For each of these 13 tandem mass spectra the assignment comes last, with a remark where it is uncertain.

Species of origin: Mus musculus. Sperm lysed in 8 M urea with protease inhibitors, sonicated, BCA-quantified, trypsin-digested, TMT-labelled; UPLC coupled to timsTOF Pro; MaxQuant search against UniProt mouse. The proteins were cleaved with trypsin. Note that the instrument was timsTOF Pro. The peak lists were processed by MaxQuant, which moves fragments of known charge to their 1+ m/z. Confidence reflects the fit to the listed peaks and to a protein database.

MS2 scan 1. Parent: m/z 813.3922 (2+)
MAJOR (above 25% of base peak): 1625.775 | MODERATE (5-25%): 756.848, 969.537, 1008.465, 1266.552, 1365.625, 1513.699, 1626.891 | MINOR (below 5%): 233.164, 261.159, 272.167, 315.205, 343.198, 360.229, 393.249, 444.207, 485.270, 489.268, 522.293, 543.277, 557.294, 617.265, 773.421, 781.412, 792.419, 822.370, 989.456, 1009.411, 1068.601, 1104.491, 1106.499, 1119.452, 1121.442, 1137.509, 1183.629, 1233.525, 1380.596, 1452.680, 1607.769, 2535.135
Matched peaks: -
Potential peptides: not identified

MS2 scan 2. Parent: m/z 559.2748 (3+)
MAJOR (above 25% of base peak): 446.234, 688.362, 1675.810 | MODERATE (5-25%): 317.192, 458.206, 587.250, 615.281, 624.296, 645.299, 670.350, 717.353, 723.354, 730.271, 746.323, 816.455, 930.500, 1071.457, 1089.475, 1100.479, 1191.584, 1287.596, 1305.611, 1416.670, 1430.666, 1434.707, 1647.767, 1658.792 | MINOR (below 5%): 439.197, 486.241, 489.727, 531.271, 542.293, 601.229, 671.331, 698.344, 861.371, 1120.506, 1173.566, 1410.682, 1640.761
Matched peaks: -
Potential peptides: unassigned

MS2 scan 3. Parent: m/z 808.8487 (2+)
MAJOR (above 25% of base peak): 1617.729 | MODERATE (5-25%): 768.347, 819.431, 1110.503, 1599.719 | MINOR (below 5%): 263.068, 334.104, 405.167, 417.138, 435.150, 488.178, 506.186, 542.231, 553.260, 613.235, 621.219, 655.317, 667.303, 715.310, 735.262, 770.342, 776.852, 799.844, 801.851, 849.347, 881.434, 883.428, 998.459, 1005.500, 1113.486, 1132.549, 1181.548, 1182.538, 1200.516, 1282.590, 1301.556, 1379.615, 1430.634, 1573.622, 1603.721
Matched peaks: 553.260 is y4, 667.303 is y5 +N, 768.347 is y6 +T, 881.434 is y7 +I, 1110.503 is y9 +ND, 1181.548 is y10 +A, 1282.590 is y11 +T, 263.068 is b2 +M[+15.9949]D, 334.104 is b3 +A, 435.150 is b4 +T, 506.186 is b5 +A, 735.262 is b7 +ND, 417.138 is b4-H2O, 488.178 is b5-H2O, 799.844 is precursor-NH3^2
Potential peptides:
1. M[+15.9949]DATANDITNDQYK with an M+1 precursor (prob. 90%)
Modified residues: oxidation on M1 | Formula: C65H102N18O28S

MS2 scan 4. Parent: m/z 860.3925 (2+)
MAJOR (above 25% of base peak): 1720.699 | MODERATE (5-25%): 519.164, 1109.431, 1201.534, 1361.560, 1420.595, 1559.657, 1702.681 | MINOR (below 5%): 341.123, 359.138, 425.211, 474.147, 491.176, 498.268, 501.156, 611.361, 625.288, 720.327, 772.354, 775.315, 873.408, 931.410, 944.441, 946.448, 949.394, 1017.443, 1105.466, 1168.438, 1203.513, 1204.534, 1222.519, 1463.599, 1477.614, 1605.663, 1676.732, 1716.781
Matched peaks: 720.327 is y6, 949.394 is y8 +DN, 1109.431 is y9 +C[+57.0215], 1222.519 is y10 +I, 498.268 is b4, 611.361 is b5 +I
Potential peptides:
1. C[+39.9949]KILIC[+57.0215]DNNDQTSR (prob. 35%)

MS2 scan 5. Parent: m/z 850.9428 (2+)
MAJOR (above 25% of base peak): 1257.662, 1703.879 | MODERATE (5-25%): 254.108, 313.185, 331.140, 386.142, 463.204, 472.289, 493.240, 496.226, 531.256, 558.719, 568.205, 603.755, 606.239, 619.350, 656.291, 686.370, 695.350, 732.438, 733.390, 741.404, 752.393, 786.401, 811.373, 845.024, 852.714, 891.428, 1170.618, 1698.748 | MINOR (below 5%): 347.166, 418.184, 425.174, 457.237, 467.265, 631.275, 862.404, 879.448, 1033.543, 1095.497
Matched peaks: 472.289 is y4, 619.350 is y5 +F, 732.438 is y6 +L, 1170.618 is y11, 1257.662 is y12 +S, 331.140 is b3 +MAQ, 531.256 is b5 +LS, 313.185 is int AQL
Potential peptides:
1. MAQLSGNGN[-17.0265]ILFSPIR (prob. 20%)
2. MAQLSGN[-17.0265]GNILFSPIR (prob. 20%)
These differ only in where the modification sits.

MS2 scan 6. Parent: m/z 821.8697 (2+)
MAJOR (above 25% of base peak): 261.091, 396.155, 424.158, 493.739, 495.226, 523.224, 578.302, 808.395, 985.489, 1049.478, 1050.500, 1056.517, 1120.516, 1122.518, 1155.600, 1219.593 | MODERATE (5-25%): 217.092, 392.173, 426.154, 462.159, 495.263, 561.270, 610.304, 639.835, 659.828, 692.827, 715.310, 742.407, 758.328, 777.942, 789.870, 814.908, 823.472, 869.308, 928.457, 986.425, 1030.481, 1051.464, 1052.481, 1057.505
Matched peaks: 1049.478 is y9, 1120.516 is y10 +A, 1219.593 is y11 +V, 610.304 is y11^2, 261.091 is b2 +ME, 424.158 is b3 +Y, 523.224 is b4 +V, 495.263 is y4-NH3, 985.489 is y9-CH4SO, 1155.600 is y11-CH4SO, 578.302 is y11-CH4SO^2, 396.155 is a3, 495.226 is a4, 789.870 is precursor-CH4SO^2
Potential peptides:
1. MEYVAGGEM[+15.9949]FSHLR (prob. 55%)

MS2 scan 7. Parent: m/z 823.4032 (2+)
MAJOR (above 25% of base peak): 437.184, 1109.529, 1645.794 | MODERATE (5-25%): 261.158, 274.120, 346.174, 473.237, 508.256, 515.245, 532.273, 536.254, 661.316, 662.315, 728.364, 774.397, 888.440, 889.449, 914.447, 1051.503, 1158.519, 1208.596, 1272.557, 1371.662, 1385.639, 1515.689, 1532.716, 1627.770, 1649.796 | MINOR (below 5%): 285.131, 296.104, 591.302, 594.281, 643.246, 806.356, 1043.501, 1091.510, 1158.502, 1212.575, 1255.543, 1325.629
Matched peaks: 591.302 is y6, 728.364 is y7 +H, 914.447 is y8 +W, 1043.501 is y9 +E, 1158.519 is y10 +N[+0.9840], 1272.557 is y11 +N, 1385.639 is y12 +I, 1532.716 is y13 +F, 261.158 is b2 +IF, 1255.543 is y11-NH3, 1515.689 is y13-NH3, 1645.794 is precursor
Potential peptides:
1. IFINN[+0.9840]EWHNSVSGK (prob. 95%)
Modified residues: deamidation on N5 | Formula: C74H108N20O23 | Precursor error: +1.4 ppm | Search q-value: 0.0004

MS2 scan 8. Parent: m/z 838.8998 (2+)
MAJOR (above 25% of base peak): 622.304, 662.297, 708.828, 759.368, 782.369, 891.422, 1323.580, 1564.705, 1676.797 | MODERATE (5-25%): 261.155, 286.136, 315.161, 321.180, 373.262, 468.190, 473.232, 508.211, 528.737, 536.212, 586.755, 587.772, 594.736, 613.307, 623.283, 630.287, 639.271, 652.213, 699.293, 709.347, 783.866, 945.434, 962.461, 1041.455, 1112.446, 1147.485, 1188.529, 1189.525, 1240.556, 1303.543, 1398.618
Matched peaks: 321.180 is y3 +SSK, 622.304 is y6 +DSV, 759.368 is y7 +H, 945.434 is y8 +W, 473.232 is y8^2, 1188.529 is y10 +NE, 1303.543 is y11 +N[+0.9840], 708.828 is y12^2 +I, 782.369 is y13^2 +F, 261.155 is b2 +IF, 528.737 is y9-H2O^2, 1398.618 is y12-H2O, 1676.797 is precursor, 1189.525 is y10 iso1
Potential peptides:
1. IFIN[+0.9840]NEWHDSVSSK (prob. 55%)
2. IFINN[+0.9840]EWHDSVSSK (prob. 40%)
These differ only in where the modification sits.

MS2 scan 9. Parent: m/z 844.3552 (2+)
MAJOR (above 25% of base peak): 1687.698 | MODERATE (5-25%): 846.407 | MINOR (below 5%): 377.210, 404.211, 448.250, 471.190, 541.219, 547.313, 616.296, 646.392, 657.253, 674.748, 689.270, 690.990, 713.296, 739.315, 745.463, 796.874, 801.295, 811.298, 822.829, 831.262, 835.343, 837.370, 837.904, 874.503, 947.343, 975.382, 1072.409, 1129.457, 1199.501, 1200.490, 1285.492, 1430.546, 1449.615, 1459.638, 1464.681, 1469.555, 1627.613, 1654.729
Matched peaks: 404.211 is y4, 616.296 is y6 +PD, 1199.501 is y11, 1430.546 is y13 +C[+57.0215]A, 811.298 is b8, 1072.409 is b10 +FN, 713.296 is y7-NH3, 835.343 is precursor-H2O^2, 1687.698 is precursor
Potential peptides:
1. GTVC[+57.0215]AANDFNPDADAK + a sodium ion in place of a proton (+21.982 Da) (site open) (prob. 40%)

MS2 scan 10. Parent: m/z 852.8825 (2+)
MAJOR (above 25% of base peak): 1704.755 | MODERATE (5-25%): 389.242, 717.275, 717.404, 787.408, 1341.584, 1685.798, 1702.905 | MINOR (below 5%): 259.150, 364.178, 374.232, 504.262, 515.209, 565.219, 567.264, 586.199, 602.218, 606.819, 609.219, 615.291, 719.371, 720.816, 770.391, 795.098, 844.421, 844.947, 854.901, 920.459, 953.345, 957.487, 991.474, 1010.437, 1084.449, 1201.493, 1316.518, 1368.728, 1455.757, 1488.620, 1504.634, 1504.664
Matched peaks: 389.242 is y3 +LEK, 504.262 is y4 +D, 1341.584 is y11, 1504.634 is y12 +Y, 515.209 is b4, 717.275 is b6 +SD, 1201.493 is b10, 1316.518 is b11 +D, 615.291 is y5-NH3, 1704.755 is precursor
Potential peptides:
1. SLYESDNLEQDLEK with a sodium ion in place of a proton (+21.982 Da) (unlocalised) (prob. 40%)

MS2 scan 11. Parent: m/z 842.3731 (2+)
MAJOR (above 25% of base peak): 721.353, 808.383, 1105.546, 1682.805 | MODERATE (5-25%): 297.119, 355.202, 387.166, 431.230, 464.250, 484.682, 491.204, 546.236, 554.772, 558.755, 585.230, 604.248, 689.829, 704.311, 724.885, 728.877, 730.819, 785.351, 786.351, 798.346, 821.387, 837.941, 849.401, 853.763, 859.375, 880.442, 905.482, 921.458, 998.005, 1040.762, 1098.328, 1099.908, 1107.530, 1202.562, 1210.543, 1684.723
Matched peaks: 721.353 is y6, 808.383 is y7 +S, 921.458 is y8 +I, 1210.543 is y10 +EC[+57.0215], 387.166 is b4, 704.311 is y13-H2O^2, 585.230 is b6-H2O
Potential peptides:
1. [-18.0106]-EFGASEC[+57.0215]ISPQDFSK (prob. 35%)

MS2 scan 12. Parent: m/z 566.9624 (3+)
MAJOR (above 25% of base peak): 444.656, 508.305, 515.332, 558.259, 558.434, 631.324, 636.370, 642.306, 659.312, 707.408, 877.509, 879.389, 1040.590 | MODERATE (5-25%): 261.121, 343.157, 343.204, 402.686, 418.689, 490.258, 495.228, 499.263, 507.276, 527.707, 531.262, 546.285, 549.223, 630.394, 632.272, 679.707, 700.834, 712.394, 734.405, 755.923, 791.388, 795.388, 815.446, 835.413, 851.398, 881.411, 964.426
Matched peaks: 508.305 is y4, 636.370 is y6 +AG, 707.408 is y7 +A, 877.509 is y9 +GL, 1040.590 is y10 +Y, 558.259 is b5, 659.312 is b6 +T, 879.389 is b8 +YG, 402.686 is b7-H2O^2, 851.398 is a8
Potential peptides:
1. RAN[+0.9840]NTTYGLAAGLFTK (prob. 45%)
2. RANN[+0.9840]TTYGLAAGLFTK (prob. 40%)
These differ only in where the modification sits.

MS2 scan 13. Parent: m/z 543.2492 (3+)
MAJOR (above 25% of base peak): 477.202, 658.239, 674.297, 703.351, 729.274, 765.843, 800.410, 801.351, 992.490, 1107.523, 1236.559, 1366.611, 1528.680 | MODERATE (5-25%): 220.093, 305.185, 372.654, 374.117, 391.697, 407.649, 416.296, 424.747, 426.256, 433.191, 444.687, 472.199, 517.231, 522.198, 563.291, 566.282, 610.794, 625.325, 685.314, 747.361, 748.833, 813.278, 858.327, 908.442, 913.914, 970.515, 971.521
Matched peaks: 703.351 is y6, 800.410 is y7 +P, 970.515 is y9 +AV, 1107.523 is y10 +D[+21.9819], 1236.559 is y11 +E, 1528.680 is y13 +YE, 658.239 is b5, 729.274 is b6 +A, 391.697 is y7-H2O^2, 674.297 is y12-H2O^2, 971.521 is y9 iso1
Potential peptides:
1. VYEEDAVPGLTPC[+57.0215]R and a sodium ion in place of a proton (+21.982 Da), position not fixed by the fragments (prob. 90%)